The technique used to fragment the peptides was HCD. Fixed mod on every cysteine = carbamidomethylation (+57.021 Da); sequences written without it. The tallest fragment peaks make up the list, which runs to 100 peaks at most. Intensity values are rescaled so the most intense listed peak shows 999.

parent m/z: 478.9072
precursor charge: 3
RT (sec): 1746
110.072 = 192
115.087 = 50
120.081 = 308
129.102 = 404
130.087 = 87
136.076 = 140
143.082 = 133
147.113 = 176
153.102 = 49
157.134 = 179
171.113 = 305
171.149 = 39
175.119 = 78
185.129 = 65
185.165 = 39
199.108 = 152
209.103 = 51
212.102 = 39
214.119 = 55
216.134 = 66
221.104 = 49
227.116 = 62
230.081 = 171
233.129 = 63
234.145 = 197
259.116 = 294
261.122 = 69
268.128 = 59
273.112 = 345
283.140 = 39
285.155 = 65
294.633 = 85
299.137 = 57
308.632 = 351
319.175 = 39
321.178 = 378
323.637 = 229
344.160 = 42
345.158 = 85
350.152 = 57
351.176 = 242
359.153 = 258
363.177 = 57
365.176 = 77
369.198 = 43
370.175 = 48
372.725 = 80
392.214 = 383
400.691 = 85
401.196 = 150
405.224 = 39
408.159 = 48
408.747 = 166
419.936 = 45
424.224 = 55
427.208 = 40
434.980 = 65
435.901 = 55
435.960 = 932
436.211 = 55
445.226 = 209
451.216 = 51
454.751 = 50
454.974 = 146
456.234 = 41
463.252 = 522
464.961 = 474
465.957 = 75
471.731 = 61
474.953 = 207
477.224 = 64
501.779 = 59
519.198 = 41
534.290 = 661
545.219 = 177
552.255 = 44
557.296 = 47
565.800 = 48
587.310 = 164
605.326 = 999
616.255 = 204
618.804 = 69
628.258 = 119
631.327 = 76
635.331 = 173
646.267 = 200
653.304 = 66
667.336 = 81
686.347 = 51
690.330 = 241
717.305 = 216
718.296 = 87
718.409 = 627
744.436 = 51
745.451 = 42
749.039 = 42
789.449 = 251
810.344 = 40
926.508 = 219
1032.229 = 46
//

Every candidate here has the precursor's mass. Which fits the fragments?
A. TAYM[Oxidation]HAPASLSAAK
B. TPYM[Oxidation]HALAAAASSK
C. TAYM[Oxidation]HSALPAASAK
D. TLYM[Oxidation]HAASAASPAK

Best fit: B

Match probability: 99%
Fragment annotation:
immonium H: 110.07
AA-28 internal: 115.09
y(1)-18: 129.10
y(1)-17: 130.09
immonium Y: 136.08
AA internal: 143.08
y(1): 147.11
AL-28 internal: 157.13
a(2): 171.11
AL internal: 185.13
b(2): 199.11
HA internal: 209.10
AAA internal: 214.12
y(2)-18: 216.13
PY-28 internal: 233.13
y(2): 234.15
PY internal: 261.12
AAAA internal: 285.16
y(3): 321.18
b(5)^2+: 323.64
b(3)-18: 344.16
b(6)-18^2+: 350.15
b(6)^2+: 359.15
y(4): 392.21
PYM[Oxidation] internal: 408.16
y(13)^3+: 445.23
b(8)^2+: 451.22
y(10)-18^2+: 454.75
y(5): 463.25
y(6): 534.29
PYM[Oxidation]H internal: 545.22
y(7)-18: 587.31
y(7): 605.33
PYM[Oxidation]HA internal: 616.26
y(12)^2+: 618.80
b(5)-18: 628.26
y(13)-64^2+: 635.33
b(5): 646.27
b(6)-64: 653.30
y(13)^2+: 667.34
b(6): 717.31
y(8): 718.41
y(9): 789.45
y(10): 926.51